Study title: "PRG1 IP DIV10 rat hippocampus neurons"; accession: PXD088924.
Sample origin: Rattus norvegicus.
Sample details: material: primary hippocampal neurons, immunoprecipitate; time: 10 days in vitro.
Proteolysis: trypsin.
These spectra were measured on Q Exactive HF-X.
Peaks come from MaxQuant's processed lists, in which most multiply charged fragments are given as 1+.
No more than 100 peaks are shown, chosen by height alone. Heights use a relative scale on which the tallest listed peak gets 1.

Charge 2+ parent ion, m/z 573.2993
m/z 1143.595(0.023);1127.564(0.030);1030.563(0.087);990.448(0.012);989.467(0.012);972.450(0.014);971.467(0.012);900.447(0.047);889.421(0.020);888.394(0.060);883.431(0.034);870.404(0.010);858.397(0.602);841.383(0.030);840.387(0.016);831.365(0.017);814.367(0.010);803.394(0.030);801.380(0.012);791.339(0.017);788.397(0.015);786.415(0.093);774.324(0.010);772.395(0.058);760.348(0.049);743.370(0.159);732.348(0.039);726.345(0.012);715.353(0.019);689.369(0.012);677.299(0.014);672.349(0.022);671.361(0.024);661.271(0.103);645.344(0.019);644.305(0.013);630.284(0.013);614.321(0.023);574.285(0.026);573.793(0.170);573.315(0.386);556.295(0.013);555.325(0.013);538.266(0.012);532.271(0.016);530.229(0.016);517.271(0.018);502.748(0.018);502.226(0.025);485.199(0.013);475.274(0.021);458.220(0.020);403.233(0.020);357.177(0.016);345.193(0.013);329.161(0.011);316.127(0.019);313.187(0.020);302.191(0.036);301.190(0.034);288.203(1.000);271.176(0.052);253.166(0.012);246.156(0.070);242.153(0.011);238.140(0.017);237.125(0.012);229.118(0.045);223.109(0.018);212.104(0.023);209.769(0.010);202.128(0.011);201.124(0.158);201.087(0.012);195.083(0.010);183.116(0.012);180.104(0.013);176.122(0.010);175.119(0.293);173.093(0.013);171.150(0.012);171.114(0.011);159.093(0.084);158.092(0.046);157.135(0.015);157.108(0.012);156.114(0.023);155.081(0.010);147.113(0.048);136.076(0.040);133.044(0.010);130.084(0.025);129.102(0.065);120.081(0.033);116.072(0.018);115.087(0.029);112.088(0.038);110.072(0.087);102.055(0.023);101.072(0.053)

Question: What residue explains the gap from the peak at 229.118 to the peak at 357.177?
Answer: Taking the difference yields 128.059, in agreement with glutamine (Q), residue mass 128.059.

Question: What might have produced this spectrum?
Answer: DLQTREDIR (near certain)

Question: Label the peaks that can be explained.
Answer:
- y2+, 288.203
- b7+, 858.397
- y1+, 175.119
- b6+, 743.370
- a2+, 201.124
- y8+, 1030.563
- y6-NH3+, 772.395
- imm. Q, 101.072
- y2-NH3+, 271.176
- y7-NH3+, 900.447
- y1-NH3+, 158.092
- b2+, 229.118
- imm. R-NH3, 112.088
- TRED internal, 502.226
- b5+, 614.321
- imm. E, 102.055
- y3+, 403.233
- b4+, 458.220
- y4+, 532.271
- b7-H2O+, 840.387
- b3+, 357.177
- b6-NH3+, 726.345
- y1-H2O+, 157.108
- a2+ isotope, 202.128
- y1+ isotope, 176.122

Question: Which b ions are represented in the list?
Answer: b2, b3, b4, b5, b6 and b7.